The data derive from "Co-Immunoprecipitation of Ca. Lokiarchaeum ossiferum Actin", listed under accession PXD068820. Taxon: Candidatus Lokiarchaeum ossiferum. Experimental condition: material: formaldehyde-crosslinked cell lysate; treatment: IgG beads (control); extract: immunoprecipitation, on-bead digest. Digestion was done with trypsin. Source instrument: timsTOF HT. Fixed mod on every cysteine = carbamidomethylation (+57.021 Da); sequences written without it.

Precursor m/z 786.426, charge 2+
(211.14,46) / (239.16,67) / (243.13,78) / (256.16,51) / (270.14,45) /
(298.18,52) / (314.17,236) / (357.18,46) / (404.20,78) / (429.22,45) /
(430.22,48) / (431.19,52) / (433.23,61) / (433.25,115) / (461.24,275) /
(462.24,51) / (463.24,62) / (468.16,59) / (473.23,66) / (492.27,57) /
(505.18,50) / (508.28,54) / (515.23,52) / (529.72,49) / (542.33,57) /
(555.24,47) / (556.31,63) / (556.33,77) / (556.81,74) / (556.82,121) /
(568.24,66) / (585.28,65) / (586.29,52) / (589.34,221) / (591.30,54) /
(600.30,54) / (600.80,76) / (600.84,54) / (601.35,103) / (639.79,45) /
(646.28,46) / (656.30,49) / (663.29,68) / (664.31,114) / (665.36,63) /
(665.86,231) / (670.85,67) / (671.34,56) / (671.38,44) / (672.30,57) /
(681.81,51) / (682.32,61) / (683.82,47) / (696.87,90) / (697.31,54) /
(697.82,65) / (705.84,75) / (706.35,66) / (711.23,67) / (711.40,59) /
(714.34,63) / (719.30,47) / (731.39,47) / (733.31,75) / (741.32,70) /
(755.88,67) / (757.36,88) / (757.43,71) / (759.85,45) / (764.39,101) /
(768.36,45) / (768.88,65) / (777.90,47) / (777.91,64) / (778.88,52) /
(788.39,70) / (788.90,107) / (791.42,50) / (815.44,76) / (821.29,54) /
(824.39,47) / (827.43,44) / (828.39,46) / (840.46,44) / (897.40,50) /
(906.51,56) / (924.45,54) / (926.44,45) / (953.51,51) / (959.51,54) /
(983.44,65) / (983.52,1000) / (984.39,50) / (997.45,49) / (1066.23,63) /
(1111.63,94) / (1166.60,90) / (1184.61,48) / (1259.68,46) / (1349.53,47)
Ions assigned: 815.44 is y7, 983.52 is y9, 492.27 is y9++, 1111.63 is y10, 556.31 is y10++, 665.36 is y12++, 243.13 is b2, 314.17 is b3, 461.24 is b4, 589.34 is b5, 757.43 is b7, 600.30 is b11++, 591.30 is b11-H2O++, 433.25 is a4, 777.91 is precursor-NH3++, 600.80 is b11++ isotope
Sequence: LEAFKPAPTDEVVR [fairly confident]
Mods: none | Chemical formula: C71H114N18O22 | Calculated mass: 1570.8355 Da | Explained intensity: 33% | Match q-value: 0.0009 | Protein match: Uncharacterized protein (NEF87_002620, A0ABY6HS47) | Residues the ladder does not order: L1-E2, P6-A7, P8-E11, V12-R14